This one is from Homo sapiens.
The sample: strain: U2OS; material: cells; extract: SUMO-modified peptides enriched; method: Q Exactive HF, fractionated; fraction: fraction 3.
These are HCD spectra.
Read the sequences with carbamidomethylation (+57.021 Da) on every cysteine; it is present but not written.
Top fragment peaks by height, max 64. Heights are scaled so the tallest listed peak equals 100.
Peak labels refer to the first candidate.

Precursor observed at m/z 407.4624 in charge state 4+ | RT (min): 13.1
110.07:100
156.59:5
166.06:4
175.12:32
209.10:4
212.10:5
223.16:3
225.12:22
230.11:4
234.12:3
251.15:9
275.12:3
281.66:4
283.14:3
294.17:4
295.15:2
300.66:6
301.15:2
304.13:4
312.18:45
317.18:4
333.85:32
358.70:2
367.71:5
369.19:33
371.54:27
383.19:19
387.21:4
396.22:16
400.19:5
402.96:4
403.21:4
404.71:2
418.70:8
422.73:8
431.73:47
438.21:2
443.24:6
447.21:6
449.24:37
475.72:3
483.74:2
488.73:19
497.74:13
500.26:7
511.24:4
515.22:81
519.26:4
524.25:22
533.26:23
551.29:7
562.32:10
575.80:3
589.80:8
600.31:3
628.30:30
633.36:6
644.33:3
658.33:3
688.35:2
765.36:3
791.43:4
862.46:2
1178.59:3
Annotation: 175.12 is y1 +R; 312.18 is y2 +H; 156.59 is y2 2+; 449.24 is y3 +H; 225.12 is y3 2+; 562.32 is y4 +L; 281.66 is y4 2+; 633.36 is y5 +A; 317.18 is y5 2+; 367.71 is y6 2+ +T; 791.43 is y7 +G; 396.22 is y7 2+; 862.46 is y8 +A; 431.73 is y8 2+; 500.26 is y9 2+ +H; 333.85 is y9 3+; 371.54 is y10 3+ +L; 400.19 is b4; 515.22 is b5 +D; 628.30 is b6 +L; 765.36 is b7 +H; 383.19 is b7 2+; 418.70 is b8 2+ +A; 447.21 is b9 2+ +G; 497.74 is b10 2+ +T; 533.26 is b11 2+ +A; 1178.59 is b12 +L; 589.80 is b12 2+; 658.33 is b13 2+ +H; 294.17 is y2-H2O; 295.15 is y2-NH3; 358.70 is y6-H2O 2+; 387.21 is y7-H2O 2+; 422.73 is y8-H2O 2+; 438.21 is b9-H2O 2+; 488.73 is b10-H2O 2+; 524.25 is b11-H2O 2+; 600.31 is a6; 402.96 is precursor-H2O 4+; 403.21 is precursor-NH3 4+; 209.10 is HA internal; 212.10 is AGT-H2O internal; 223.16 is LH-CO internal; 230.11 is AGT internal; 251.15 is LH internal; 275.12 is HH internal; 301.15 is AGTA internal; 110.07 is H immonium
Best match: AGRDDLHAGTALHHR (0.99)
Modified residues: none
Theoretical neutral mass: 1625.8135 Da
Precursor error: +4.3 ppm
Intensity explained: 89%